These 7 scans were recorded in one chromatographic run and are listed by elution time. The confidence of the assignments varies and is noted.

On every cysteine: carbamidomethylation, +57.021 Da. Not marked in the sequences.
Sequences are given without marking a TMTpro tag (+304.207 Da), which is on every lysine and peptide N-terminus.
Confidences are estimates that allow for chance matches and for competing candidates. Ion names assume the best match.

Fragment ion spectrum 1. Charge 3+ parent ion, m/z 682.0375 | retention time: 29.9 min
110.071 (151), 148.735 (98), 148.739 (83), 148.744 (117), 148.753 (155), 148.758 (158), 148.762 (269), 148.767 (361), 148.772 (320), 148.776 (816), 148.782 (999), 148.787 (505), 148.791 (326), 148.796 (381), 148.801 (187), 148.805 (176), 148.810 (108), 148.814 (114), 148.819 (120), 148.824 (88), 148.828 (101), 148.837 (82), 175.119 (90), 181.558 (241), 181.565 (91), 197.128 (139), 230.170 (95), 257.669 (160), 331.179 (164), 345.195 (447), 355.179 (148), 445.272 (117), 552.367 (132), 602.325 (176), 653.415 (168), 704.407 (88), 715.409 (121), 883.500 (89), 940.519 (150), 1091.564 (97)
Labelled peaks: nothing assigned
Call: unknown
Observed mass: 2043.091 Da

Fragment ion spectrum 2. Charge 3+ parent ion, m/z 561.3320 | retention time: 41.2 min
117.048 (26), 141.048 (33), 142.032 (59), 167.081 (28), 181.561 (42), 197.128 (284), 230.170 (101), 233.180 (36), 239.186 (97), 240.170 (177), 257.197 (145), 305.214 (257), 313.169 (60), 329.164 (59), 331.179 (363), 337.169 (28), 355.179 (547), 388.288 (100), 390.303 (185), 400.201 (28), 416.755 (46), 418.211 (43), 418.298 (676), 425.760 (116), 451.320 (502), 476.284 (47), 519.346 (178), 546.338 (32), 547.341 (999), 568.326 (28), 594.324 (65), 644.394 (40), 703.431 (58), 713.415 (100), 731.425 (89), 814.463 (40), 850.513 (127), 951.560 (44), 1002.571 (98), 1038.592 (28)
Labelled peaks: nothing assigned
Call: unknown
Observed mass: 1680.974 Da

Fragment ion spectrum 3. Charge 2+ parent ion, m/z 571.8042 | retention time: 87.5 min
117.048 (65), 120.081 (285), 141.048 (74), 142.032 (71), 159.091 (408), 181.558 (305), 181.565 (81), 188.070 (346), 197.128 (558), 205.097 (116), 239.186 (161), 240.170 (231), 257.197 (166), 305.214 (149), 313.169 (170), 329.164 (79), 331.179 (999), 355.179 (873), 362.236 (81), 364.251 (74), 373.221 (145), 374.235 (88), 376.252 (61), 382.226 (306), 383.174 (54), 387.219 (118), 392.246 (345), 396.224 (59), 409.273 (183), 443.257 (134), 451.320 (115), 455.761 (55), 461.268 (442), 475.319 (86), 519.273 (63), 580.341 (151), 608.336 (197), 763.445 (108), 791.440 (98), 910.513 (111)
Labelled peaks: nothing assigned
Call: none found
Observed mass: 1141.594 Da

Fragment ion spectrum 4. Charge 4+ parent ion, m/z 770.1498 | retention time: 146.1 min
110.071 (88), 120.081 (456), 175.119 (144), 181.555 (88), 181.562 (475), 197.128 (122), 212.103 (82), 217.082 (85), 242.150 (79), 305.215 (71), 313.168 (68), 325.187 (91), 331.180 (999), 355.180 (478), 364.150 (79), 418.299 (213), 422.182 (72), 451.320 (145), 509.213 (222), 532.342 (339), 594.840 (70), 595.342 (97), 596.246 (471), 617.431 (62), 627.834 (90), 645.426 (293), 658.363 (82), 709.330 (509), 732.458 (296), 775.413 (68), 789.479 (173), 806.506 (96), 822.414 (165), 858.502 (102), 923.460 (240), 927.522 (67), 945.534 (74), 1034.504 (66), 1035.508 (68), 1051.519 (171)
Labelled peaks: nothing assigned
Call: no reliable match
Observed mass: 3076.570 Da

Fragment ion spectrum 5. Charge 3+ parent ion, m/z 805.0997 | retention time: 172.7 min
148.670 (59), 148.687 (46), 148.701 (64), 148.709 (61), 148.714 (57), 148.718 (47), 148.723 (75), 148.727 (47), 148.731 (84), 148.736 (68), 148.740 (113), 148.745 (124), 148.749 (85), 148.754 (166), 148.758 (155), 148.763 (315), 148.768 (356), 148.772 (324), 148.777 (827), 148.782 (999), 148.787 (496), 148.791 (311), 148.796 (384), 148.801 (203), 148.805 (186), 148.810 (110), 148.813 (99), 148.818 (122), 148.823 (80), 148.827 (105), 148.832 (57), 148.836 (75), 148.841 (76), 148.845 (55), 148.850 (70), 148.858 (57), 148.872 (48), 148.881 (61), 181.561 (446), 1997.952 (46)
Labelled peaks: nothing assigned
Call: no confident match
Observed mass: 2412.277 Da

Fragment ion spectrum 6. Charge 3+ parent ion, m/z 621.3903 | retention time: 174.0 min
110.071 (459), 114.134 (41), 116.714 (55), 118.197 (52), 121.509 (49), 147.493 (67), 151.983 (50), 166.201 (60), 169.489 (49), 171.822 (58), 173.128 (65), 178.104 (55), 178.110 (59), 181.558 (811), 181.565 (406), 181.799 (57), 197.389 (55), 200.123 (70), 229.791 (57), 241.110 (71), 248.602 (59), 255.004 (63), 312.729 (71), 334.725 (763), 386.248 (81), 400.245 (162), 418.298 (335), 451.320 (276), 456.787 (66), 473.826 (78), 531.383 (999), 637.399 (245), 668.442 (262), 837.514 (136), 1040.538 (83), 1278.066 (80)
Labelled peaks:
- 451.32: y1
- 637.40: y2
- 837.51: y4
- 418.30: b1
- 531.38: b2
- 668.44: b3
- 334.73: b3^2+
- 400.25: b4^2+
- 456.79: b5^2+
- 110.07: imm(H)
Call: LLHMLLSLWK (95%)
Formula: C77[13C]14H150N16[15N]4O18S | Mass error: -1.0 ppm | Observed mass: 1861.149 Da

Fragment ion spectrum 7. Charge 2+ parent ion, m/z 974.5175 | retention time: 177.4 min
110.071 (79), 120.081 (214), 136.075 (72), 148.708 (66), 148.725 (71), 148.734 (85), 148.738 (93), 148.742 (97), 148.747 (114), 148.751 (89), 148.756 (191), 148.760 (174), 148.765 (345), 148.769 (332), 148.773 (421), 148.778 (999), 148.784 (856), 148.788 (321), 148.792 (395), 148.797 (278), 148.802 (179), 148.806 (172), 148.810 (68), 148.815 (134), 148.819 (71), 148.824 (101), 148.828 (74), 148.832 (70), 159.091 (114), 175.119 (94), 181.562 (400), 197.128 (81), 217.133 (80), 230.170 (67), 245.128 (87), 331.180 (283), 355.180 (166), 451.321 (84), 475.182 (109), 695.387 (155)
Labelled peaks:
- 175.12: y1
- 695.39: y5
- 120.08: imm(F)
- 136.08: imm(Y)
- 159.09: imm(W)
Call: GWGMAFWIPFIYR (50%); other (50%)
Observed mass: 1947.020 Da

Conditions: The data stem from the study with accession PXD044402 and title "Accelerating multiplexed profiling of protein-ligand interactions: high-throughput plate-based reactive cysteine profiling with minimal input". Sample source (organism): Homo sapiens. Sample details: strain: HEK293T; material: cell lysate; extract: DBIA-labelled cysteine peptides, streptavidin enrichment. Protease for the digest: trypsin. Precursors were fragmented using HCD; instrument: Orbitrap Eclipse.